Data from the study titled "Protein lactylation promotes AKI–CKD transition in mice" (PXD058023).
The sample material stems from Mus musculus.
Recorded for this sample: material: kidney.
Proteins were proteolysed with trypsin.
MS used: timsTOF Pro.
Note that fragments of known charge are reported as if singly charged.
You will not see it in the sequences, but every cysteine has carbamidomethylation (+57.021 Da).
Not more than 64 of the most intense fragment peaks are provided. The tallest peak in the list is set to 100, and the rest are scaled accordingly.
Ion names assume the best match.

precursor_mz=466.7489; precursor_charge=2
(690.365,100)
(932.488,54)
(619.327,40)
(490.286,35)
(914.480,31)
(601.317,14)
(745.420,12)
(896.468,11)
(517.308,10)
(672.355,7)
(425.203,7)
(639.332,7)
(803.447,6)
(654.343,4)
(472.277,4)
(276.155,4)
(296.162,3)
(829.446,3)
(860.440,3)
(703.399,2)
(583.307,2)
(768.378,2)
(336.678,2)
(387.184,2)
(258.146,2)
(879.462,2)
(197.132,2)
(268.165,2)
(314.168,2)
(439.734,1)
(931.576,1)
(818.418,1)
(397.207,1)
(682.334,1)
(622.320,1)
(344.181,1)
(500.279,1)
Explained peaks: 276.155: y2 +EK, 490.286: y3 +K[+86.0368], 619.327: y4 +E, 690.365: y5 +A, 803.447: y6 +L, 314.168: b3 +ELA, 258.146: y2-18, 472.277: y3-18, 601.317: y4-18, 672.355: y5-18, 336.678: y5-18(2+), 296.162: b3-18, 425.203: b4-18, 639.332: b5-18, 768.378: b6-18, 932.488: precursor, 344.181: internal-EK[+86.0368]
Peptide candidates: {"ELAEK[+86.0368]EK": 0.45, "EIAEK[+86.0368]EK": 0.45}
I/L variants: identical fragment masses.
Observed mass: 931.483 Da